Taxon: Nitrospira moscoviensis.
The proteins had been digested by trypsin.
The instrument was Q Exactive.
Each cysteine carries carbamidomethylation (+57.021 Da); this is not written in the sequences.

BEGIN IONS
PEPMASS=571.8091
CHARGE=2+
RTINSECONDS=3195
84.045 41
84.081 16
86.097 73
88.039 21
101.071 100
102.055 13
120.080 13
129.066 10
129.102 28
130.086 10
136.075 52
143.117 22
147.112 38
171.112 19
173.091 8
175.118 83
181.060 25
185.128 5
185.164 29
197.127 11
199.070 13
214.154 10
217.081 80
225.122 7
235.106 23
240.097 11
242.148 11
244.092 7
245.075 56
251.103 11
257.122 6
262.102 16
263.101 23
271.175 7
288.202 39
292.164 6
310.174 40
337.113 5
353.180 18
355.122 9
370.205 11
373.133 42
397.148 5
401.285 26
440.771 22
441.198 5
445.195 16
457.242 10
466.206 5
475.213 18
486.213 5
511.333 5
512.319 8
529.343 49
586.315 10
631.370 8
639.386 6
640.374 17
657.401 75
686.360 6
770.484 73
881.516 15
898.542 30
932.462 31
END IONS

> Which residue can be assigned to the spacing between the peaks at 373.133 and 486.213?
Spacing 113.080 -> leucine or isoleucine (L/I), residue mass 113.084.

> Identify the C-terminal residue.
Arginine, written R.

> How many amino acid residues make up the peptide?
Residue count: 9.

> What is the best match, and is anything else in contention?
DEQLQQLIR 99%

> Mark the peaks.
84.05 → Imm-E-18
86.10 → Imm-L/I
88.04 → a1
101.07 → Imm-Q
102.06 → Imm-E
175.12 → y1
214.15 → internal QL-28
217.08 → a2
242.15 → internal QL
245.08 → b2
257.12 → internal QQ
271.18 → y2-17
288.20 → y2
355.12 → b3-18
370.21 → internal QLQ
373.13 → b3
401.29 → y3
486.21 → b4
511.33 → y4-18
512.32 → y4-17
529.34 → y4
640.37 → y5-17
657.40 → y5
770.48 → y6
881.52 → y7-17
898.54 → y7

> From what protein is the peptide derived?
RND efflux system, outer membrane factor lipoprotein (ttgC, A0A0K2G6B8), residues 63 to 71.

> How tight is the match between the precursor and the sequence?
The calculated value is m/z 571.8118, and the resulting error is -4.8 ppm.

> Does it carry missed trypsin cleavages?
No missed sites.